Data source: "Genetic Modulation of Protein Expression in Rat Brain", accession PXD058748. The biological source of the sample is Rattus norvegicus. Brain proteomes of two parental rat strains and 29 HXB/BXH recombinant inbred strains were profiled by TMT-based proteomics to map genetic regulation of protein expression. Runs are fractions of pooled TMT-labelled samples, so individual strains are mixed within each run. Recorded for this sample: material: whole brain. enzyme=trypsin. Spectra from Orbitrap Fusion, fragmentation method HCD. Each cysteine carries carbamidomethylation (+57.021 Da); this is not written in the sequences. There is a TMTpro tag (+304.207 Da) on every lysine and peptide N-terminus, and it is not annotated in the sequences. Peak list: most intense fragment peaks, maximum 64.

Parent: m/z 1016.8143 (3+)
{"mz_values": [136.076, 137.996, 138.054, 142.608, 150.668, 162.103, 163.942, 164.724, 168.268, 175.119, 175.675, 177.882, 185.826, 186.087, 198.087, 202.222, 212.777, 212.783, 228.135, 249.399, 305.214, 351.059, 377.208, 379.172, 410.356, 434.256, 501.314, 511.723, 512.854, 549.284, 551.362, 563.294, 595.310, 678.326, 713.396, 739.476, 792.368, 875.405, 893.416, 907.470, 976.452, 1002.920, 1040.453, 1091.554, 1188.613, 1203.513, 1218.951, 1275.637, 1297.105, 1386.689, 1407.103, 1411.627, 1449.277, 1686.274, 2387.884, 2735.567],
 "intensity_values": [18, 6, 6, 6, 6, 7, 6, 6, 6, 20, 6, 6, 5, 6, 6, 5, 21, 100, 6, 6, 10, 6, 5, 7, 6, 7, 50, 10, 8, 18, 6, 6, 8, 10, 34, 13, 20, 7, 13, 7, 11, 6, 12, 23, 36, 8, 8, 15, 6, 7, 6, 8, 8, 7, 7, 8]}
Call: EDENTM[+15.9949]YSGQAVQSPPSGHPDVQVR
Estimated confidence: high
Alternative assignments: none
Cleavages seen: 14 of 24; Measured neutral mass: 3047.421 Da; Residues the ladder does not order: S8-Q13, P16-S17, G18-H19, P20-D21, V22-V24
Marked peaks: imm Y (136.08); y1 (175.12); int. GQ (186.09); int. VQ (228.14); tag ion (305.21); int. PSGH (379.17); b1 (434.26); y4 (501.31); b2 (549.28); b3 (678.33); y6 (713.40); b4 (792.37); b5-18 (875.41); b5 (893.42); y8 (907.47); b6-64 (976.45); b6 (1040.45); y10 (1091.55); y11 (1188.61); b7 (1203.51); y12 (1275.64); b10-64 (1411.63)